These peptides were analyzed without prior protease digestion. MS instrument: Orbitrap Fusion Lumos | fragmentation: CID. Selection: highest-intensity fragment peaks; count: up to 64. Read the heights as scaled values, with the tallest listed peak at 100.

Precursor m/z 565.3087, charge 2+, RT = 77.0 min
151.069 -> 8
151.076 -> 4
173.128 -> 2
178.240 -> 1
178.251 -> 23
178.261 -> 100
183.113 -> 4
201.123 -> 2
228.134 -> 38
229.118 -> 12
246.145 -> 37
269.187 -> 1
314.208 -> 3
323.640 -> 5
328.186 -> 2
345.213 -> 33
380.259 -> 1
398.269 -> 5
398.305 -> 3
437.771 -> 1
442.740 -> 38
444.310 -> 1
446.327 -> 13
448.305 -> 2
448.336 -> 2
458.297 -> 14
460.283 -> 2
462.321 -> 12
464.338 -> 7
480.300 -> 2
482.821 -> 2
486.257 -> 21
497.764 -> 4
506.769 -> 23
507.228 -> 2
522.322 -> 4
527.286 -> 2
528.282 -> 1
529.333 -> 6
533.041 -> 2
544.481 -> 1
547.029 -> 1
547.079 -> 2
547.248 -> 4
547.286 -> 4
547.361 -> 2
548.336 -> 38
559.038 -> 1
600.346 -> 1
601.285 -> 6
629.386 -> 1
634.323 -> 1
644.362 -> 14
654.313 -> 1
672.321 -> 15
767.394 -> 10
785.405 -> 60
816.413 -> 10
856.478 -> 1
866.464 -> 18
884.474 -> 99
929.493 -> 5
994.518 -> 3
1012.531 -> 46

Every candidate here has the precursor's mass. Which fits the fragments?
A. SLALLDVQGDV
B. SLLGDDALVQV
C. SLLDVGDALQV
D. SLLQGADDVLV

Choice B (SLLGDDALVQV).

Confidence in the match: very high
Explained peaks: 246.145 y2, 345.213 y3, 458.297 y4, 529.333 y5, 644.362 y6, 816.413 y8, 929.493 y9, 201.123 b2, 314.208 b3, 486.257 b5, 601.285 b6, 672.321 b7, 785.405 b8, 884.474 b9, 1012.531 b10, 228.134 y2-18, 229.118 y2-17, 328.186 y3-17, 183.113 b2-18, 654.313 b7-18, 767.394 b8-18, 866.464 b9-18, 994.518 b10-18, 173.128 a2, 856.478 a9